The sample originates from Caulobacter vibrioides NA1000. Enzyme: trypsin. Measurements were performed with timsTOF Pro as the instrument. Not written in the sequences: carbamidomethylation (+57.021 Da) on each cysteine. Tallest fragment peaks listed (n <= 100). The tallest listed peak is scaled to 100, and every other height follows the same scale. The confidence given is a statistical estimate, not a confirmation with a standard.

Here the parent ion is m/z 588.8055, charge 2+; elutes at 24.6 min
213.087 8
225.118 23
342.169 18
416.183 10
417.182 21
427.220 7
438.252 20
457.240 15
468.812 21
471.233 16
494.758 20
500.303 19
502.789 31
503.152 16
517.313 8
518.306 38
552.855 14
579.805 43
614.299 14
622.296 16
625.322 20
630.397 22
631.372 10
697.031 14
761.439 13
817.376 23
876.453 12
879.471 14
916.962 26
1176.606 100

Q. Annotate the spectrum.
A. 517.313 (y4); 630.397 (y5); 761.439 (y6); 876.453 (y7); 502.789 (y8 2+); 416.183 (b4); 579.805 (prec-H2O 2+); 1176.606 (prec)

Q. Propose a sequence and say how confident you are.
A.
* GDKDMIQTLR (prob. 99%)